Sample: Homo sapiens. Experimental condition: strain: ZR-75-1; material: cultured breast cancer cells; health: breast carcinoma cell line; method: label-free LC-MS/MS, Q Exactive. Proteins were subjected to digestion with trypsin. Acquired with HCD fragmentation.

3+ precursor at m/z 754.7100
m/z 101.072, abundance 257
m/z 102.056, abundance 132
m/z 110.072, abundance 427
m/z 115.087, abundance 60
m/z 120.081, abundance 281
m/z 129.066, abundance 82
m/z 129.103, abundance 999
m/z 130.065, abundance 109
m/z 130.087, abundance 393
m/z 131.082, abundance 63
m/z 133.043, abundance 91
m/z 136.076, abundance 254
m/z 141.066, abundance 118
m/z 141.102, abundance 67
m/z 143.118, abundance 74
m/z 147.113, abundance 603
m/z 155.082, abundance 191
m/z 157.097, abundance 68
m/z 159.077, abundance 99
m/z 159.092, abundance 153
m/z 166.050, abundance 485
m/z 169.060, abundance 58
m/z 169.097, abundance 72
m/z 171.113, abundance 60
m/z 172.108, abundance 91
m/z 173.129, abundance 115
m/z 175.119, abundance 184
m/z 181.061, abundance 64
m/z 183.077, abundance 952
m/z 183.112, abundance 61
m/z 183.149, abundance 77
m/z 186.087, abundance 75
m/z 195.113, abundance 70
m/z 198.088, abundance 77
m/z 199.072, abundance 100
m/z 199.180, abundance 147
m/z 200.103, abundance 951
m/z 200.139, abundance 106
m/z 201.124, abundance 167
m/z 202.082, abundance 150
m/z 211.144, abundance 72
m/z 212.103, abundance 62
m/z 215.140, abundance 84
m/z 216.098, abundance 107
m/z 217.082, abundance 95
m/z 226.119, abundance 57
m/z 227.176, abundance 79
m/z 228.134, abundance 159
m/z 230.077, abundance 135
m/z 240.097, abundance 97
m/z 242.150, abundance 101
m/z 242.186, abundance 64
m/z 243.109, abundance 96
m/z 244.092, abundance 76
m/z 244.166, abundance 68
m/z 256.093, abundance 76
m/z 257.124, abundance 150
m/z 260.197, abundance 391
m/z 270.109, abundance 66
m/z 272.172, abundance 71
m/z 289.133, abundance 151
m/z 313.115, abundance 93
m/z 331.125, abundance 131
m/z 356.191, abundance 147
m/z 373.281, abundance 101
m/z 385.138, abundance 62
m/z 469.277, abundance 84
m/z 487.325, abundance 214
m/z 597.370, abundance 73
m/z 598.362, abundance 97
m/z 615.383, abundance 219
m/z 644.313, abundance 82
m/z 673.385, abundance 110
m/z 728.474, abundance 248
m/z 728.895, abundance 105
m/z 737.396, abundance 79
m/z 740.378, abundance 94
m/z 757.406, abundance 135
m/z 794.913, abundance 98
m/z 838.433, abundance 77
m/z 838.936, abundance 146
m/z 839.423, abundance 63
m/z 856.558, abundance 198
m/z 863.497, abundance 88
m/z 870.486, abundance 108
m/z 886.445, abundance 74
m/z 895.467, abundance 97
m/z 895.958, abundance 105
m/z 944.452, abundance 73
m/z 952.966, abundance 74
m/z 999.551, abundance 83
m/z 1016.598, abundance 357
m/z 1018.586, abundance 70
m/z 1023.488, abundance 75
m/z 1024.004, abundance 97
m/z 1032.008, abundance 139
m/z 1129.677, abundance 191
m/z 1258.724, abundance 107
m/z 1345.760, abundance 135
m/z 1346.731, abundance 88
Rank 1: AQGTDNSDQSEIC[Carbamidomethyl]KLQNIIK 0.99
Modifications: carbamidomethylation on C13 | Monoisotopic mass: 2261.0958 Da | Matched intensity: 69% | Cleavages seen: 18 of 19 | Source protein: Thyroid receptor-interacting protein 11 (TRIP11, Q15643) | Location: 200-219 | Taxon: Homo sapiens | Observed mass: 2261.108 Da | Residues the ladder does not order: A1-Q2
Peak assignments:
y1 +K: 147.113
y2 +I: 260.197
y3 +I: 373.281
y4 +N: 487.325
y4++: 244.166
y5 +Q: 615.383
y6 +L: 728.474
y7 +K: 856.558
y8 +C[Carbamidomethyl]: 1016.598
y9 +I: 1129.677
y10 +E: 1258.724
y11 +S: 1345.760
y11++: 673.385
y12++ +Q: 737.396
y13++ +D: 794.913
y14++ +S: 838.433
y15++ +N: 895.467
y16++ +D: 952.966
y18++ +GT: 1032.008
b2 +AQ: 200.103
b3 +G: 257.124
y1-H2O: 129.103
y1-NH3: 130.087
y2-H2O: 242.186
y5-NH3: 598.362
y8-NH3: 999.551
y12-NH3++: 728.895
y15-H2O++: 886.445
y16-NH3++: 944.452
y18-NH3++: 1023.488
b2-NH3: 183.077
b3-NH3: 240.097
a2: 172.108
internal-GT-CO: 131.082
internal-GT-H2O: 141.066
internal-GT: 159.077
internal-QG: 186.087
internal-QS-H2O: 198.088
internal-TD-H2O: 199.072
internal-II-CO: 199.180
internal-NI-CO: 200.139
internal-NS: 202.082
internal-QS: 216.098
internal-TD: 217.082
internal-II: 227.176
internal-NI: 228.134
internal-DN: 230.077
internal-LQ: 242.150
internal-QN: 243.109
internal-DQ: 244.092
internal-C[Carbamidomethyl]K: 289.133
internal-TDN-H2O: 313.115
internal-TDN: 331.125
internal-LQN: 356.191
internal-LQNI: 469.277
immonium Q: 101.072
immonium E: 102.056
immonium C(cam): 133.043
y14++ isotope: 838.936